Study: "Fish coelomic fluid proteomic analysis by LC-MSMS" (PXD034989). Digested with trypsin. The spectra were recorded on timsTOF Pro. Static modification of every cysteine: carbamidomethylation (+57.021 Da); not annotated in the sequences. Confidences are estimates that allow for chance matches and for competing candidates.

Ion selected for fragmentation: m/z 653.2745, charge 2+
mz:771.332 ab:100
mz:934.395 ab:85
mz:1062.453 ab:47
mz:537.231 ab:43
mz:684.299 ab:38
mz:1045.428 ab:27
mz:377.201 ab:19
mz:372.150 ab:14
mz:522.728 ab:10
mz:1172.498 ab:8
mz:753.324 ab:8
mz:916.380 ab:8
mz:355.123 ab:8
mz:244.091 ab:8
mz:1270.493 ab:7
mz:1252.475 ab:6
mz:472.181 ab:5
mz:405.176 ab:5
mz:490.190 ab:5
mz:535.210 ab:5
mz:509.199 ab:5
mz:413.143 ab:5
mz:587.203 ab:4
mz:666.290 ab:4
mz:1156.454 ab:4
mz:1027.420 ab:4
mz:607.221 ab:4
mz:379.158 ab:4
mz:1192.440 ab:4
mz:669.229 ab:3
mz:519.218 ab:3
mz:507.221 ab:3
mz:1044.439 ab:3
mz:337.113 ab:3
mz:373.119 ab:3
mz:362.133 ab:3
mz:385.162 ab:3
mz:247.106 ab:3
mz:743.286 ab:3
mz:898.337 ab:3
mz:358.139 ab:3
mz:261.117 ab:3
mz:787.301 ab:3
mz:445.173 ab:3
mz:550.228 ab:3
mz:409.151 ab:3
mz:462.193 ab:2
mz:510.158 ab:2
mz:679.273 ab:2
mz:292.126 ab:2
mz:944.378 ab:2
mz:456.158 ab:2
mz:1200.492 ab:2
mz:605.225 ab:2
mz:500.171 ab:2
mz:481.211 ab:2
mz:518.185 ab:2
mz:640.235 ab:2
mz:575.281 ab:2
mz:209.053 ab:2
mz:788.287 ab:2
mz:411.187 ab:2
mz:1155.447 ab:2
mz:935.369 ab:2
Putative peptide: DQQYSFCTEK
Confidence: very high, 99%
Modifications: only the fixed ones | Elemental formula: C55H80N14O21S | Theoretical neutral mass: 1304.5343 Da | Precursor mass error: +0.1 ppm | Intensity explained: 78% | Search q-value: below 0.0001 | Observed mass: 1304.534 Da | Stretches of unproven order: D1-Q2, T8-K10
Peak identities: 244.09: b2 | 292.13: int QY | 355.12: b3-NH3 | 372.15: b3 | 377.20: y3 | 379.16: int QYS | 409.15: int FCT | 507.22: a4 | 518.19: b4-NH3 | 519.22: y4-H2O | 522.73: y8-H2O++ | 535.21: b4 | 537.23: y4 | 605.23: b5-NH3 | 666.29: y5-H2O | 684.30: y5 | 753.32: y6-H2O | 771.33: y6 | 916.38: y7-H2O | 934.40: y7 | 1044.44: y8-H2O | 1045.43: y8-NH3 | 1062.45: y8 | 1172.50: y9-H2O